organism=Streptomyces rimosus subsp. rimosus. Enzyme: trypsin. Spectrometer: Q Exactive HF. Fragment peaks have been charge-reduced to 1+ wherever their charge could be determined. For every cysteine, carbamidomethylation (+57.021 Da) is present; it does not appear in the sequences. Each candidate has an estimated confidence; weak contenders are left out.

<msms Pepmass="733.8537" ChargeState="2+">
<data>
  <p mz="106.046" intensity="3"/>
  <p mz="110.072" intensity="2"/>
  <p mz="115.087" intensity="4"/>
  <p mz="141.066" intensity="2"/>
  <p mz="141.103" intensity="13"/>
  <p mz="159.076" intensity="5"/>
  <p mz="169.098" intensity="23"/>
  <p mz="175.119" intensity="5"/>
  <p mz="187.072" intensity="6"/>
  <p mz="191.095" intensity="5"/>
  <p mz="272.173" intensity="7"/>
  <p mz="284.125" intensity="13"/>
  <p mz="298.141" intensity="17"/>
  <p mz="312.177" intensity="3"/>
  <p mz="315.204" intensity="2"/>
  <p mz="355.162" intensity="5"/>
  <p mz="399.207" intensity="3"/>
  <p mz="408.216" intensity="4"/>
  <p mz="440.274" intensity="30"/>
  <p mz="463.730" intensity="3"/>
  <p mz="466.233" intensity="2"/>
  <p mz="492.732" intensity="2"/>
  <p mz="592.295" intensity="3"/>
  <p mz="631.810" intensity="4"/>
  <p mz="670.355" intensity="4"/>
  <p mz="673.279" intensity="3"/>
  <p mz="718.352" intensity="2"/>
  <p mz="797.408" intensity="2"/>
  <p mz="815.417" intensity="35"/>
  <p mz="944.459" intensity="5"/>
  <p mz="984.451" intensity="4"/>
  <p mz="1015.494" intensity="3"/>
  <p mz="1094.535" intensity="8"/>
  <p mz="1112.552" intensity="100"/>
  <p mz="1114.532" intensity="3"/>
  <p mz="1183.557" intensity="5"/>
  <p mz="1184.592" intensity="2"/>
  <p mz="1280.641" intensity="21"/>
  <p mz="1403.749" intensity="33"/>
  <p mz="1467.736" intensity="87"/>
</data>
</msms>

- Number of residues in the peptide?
  Its length is 13 residues.

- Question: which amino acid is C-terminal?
  K (lysine).

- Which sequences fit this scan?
  1. GEPAPAEPYDHRK, 99%

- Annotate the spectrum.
  110.072 -> H immonium, 141.103 -> internal PA-CO, 159.076 -> a2+, 169.098 -> internal PA, 187.072 -> b2+, 284.125 -> b3+, 298.141 -> internal EPA, 355.162 -> b4+, 399.207 -> y6-H2O++, 408.216 -> y6++, 440.274 -> y3+, 463.730 -> y7-H2O++, 466.233 -> internal PAPAE, 592.295 -> y10++, 673.279 -> internal PAEPYD, 797.408 -> y6-H2O+, 815.417 -> y6+, 944.459 -> y7+, 1015.494 -> y8+, 1094.535 -> y9-H2O+, 1112.552 -> y9+, 1280.641 -> y11+

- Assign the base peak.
  You are looking at y9+ at m/z 1112.552, which corresponds to the last 9 residues (PAEPYDHRK), charge 1+.

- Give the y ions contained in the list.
  y3, y6, y7, y8, y9, y10 and y11.